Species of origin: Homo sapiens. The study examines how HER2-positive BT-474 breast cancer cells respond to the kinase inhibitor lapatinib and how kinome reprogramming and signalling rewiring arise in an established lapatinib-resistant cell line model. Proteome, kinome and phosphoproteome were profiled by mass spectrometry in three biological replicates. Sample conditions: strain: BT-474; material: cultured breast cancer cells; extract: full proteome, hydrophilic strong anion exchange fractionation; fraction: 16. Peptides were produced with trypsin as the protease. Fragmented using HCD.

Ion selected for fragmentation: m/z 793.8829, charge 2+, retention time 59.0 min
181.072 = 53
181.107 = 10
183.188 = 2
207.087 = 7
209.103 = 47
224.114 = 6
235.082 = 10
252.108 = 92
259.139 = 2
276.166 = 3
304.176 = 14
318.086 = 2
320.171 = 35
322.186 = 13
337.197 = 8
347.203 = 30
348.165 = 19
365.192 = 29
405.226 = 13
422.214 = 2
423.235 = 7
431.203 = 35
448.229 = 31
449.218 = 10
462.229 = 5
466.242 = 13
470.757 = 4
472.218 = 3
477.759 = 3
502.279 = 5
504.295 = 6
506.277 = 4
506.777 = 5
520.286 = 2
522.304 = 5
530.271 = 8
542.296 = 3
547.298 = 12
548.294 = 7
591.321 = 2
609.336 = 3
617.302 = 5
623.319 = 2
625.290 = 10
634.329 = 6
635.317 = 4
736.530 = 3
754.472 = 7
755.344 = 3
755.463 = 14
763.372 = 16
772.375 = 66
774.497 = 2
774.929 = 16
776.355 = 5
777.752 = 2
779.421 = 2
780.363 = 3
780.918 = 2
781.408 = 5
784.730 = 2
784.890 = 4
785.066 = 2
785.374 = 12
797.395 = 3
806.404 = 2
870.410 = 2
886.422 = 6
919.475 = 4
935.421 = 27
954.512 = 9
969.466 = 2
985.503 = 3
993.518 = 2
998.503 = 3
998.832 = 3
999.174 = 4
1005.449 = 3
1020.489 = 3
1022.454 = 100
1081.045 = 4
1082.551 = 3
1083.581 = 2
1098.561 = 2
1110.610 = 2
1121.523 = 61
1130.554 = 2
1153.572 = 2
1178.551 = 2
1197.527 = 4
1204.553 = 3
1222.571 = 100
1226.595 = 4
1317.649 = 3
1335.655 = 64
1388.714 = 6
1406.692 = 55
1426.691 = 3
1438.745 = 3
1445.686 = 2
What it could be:
  [Carbamyl]-HALTVSYFYDATR	99%
Theoretical neutral mass: 1585.7525 Da | Cleavages seen: 10 of 12 | From protein: Homer protein homolog 3 (HOMER3, Q9NSC5) | Taxon: Homo sapiens | Measured neutral mass: 1585.751 Da | Stretches of unproven order: Y7-F8, T12-R13
Peak assignments: 1222.571 y10, 1022.454 y8, 252.108 b2, 1335.655 y11, 1121.523 y9, 1406.692 y12, 181.072 b1, 448.229 b4-H2O, 347.203 y3, 365.192 b3, 935.421 y7, 466.242 b4, 547.298 b5-H2O, 785.374 p-NH3(2+), 625.290 y5, 337.197 a3, 224.114 a2, 634.329 b6-H2O, 462.229 y4, 1204.553 y10-H2O, 1317.649 y11-H2O, 276.166 y2, 797.395 b7-H2O, 259.139 y2-NH3